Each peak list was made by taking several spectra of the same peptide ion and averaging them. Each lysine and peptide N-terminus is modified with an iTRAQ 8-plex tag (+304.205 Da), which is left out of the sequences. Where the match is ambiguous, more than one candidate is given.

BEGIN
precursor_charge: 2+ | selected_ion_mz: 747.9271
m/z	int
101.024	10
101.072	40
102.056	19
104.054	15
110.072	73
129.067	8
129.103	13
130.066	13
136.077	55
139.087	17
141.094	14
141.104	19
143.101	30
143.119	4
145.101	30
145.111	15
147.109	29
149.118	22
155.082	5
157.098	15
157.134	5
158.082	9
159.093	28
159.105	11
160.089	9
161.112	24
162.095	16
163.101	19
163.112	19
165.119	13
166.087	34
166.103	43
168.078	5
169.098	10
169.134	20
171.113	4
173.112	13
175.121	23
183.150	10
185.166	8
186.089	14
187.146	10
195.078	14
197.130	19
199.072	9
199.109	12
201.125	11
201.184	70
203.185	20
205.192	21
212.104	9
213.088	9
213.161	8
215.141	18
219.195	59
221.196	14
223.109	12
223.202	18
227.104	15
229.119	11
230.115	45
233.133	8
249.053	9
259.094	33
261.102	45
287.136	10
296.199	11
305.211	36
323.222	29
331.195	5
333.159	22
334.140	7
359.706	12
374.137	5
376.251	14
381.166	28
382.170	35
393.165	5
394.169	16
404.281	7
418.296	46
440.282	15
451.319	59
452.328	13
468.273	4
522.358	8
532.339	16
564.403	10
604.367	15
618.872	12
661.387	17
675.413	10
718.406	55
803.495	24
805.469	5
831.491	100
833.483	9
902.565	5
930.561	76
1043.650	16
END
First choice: LNEGLVITQGF, probability 99%
Mods: only the fixed ones
Monoisotopic mass: 1493.8396 Da
Intensity explained: 26%
Protein match: Lysine-sensitive aspartokinase 3 (lysC, P08660)
Residues: 174-184
Residues whose order the peaks leave open: T8-Q9
What each peak is: 166.087: y1, 223.109: y2, 418.296: b1, 532.339: b2, 661.387: b3, 718.406: b4, 831.491: b5, 930.561: b6, 1043.650: b7, 333.159: y3-H2O, 334.140: y3-NH3, 803.495: a5, 902.565: a6, 101.072: imm(Q), 102.056: imm(E), 305.211: whole tag

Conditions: Species of origin: Escherichia coli. Fragmentation = HCD.